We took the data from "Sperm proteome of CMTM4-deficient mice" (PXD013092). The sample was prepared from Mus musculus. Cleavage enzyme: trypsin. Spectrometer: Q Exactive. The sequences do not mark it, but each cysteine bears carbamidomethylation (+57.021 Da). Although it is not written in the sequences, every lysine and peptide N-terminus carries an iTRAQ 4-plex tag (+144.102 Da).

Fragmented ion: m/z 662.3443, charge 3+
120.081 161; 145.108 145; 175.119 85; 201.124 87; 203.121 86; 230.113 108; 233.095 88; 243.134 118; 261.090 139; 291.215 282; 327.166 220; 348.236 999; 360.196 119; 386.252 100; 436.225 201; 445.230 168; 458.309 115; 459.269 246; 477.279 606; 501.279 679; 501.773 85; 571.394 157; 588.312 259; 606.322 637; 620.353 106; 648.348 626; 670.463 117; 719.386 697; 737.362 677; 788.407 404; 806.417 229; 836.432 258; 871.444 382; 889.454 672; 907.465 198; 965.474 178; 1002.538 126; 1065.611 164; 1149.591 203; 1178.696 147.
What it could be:
1. LQDFASTIEVMEEGK, secure, 99%
Modified residues: only the fixed ones
Formula: C81[13C]6H141N19[15N]2O29S
Backbone bonds with an ion: 13 of 14
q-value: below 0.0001
Protein match: Myosin-11 (Myh11, O08638)
Location: 1380-1394
Protein's organism: Mus musculus
Residues the ladder does not order: L1-Q2
Peak identities: 291.22 y1 +K; 348.24 y2 +G; 477.28 y3 +E; 606.32 y4 +E; 737.36 y5 +M; 836.43 y6 +V; 965.47 y7 +E; 386.25 b2 +LQ; 501.28 b3 +D; 648.35 b4 +F; 719.39 b5 +A; 806.42 b6 +S; 907.47 b7 +T; 1149.59 b9 +IE; 459.27 y3-H2O; 588.31 y4-H2O; 788.41 b6-H2O; 889.45 b7-H2O; 1002.54 b8-H2O; 620.35 a4; 233.10 int. ME-CO; 243.13 int. IE; 261.09 int. ME; 120.08 Imm-F; 145.11 tag ion